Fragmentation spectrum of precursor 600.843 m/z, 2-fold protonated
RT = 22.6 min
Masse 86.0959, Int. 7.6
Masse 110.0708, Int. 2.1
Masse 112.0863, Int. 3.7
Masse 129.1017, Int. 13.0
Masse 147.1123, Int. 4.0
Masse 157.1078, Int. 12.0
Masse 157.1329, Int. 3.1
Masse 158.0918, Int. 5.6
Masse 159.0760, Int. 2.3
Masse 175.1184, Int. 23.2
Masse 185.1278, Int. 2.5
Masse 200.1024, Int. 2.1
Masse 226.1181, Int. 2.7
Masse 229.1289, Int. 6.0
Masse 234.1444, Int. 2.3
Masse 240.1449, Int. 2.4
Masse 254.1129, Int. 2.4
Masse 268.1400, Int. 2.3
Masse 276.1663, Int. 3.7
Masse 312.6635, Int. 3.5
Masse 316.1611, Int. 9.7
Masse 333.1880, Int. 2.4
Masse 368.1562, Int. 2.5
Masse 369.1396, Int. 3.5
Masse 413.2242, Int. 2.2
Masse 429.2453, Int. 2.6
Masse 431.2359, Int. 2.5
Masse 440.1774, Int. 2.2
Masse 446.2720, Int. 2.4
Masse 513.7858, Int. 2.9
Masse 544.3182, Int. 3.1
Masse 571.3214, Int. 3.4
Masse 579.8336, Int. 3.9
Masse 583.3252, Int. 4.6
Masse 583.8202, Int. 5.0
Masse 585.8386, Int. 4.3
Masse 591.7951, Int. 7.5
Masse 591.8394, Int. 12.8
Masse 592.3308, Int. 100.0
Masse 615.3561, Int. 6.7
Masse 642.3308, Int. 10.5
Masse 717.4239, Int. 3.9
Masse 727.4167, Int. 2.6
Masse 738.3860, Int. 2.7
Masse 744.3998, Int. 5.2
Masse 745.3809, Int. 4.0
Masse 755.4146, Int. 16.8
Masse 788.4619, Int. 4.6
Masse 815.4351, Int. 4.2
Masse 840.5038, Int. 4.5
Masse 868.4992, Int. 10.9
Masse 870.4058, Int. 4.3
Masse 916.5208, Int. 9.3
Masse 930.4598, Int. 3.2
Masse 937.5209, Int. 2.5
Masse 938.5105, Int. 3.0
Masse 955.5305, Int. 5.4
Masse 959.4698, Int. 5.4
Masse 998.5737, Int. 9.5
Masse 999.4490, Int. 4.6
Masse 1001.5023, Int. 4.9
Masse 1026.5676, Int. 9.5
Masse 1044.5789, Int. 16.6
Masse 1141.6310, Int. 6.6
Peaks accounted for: {"175.12": "y(1)", "333.19": "y(3)", "446.27": "y(4)", "717.42": "y(7)", "788.46": "y(8)", "916.52": "y(9)", "1044.58": "y(10)", "413.22": "b(3)", "642.33": "b(6)", "755.41": "b(7)", "868.50": "b(8)", "955.53": "b(9)", "1026.57": "b(10)", "513.79": "b(10)^2+", "157.11": "y(1)-18", "158.09": "y(1)-17", "229.13": "y(2)-17", "316.16": "y(3)-17", "429.25": "y(4)-17", "268.14": "b(2)-17", "312.66": "b(6)-18^2+", "738.39": "b(7)-17", "937.52": "b(9)-18", "938.51": "b(9)-17", "727.42": "a(7)", "840.50": "a(8)", "998.57": "a(10)", "591.84": "precursor-18^2+", "592.33": "precursor-17^2+", "157.13": "int. AI-28", "159.08": "int. AS", "185.13": "int. AI", "86.10": "imm(L/I)", "112.09": "imm(R-17)"}
Sequences that fit:
1) RQQASAIISAR (99%)
Modifications: none | Matched intensity: 72% | Bond coverage: 9 of 10
Another precursor seems to contribute: QAADAEALQQR, 2+, precursor 600.80. Ions: b(2) 200.10, y(3) 431.24, y(4) 544.32, y(5) 615.36, y(6) 744.40, y(7) 815.44, y(8) 930.46, y(9) 1001.50

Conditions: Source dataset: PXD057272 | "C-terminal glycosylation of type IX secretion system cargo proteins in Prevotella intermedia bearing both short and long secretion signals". Species: Prevotella intermedia ATCC 25611 = DSM 20706. The sample: strain: ATCC 25611; medium: brain-heart infusion and tryptic soy broth with hemin, vitamin K and cysteine; time: 24 h growth. Proteins were digested with trypsin. The experiment used Orbitrap Fusion Lumos as its mass spectrometer.